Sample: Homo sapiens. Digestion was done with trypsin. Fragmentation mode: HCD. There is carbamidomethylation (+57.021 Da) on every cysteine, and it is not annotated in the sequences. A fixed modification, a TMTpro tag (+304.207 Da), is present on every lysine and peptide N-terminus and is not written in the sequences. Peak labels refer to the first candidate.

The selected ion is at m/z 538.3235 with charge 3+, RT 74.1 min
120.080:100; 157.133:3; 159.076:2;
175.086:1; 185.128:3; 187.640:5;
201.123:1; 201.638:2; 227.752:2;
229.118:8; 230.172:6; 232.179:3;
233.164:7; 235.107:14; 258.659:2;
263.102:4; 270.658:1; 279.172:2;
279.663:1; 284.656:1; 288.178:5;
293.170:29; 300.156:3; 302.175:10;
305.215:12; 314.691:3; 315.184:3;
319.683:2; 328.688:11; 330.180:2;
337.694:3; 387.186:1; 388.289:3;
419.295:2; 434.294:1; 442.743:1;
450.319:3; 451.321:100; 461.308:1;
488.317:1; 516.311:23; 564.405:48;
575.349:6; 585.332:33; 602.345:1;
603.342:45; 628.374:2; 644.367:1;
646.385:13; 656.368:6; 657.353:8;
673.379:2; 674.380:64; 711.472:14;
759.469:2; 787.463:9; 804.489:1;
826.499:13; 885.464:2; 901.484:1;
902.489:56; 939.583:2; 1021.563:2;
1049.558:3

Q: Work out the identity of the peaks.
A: {"y1 +K": 451.321, "y2 +L": 564.405, "y3 +F": 711.472, "y4 +D": 826.499, "y5 +L": 939.583, "b2 +PN": 516.311, "b3 +S": 603.342, "b4 +A": 674.380, "b5 +L": 787.463, "b6 +D": 902.489, "b7 +F": 1049.558, "y1-NH3": 434.294, "b3-H2O": 585.332, "b4-H2O": 656.368, "b4-NH3": 657.353, "b6-NH3": 885.464, "a2": 488.317, "a3": 575.349, "a4": 646.385, "a5": 759.469, "a7": 1021.563, "internal-AL-CO": 157.133, "internal-SA": 159.076, "internal-AL": 185.128, "internal-LD-CO": 201.123, "internal-LD": 229.118, "internal-DF-CO": 235.107, "internal-DF": 263.102, "internal-ALD": 300.156, "internal-SALD": 387.186, "imm(F)": 120.080, "intact tag": 305.215}

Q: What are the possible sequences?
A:
- PNSALDFLK [99%]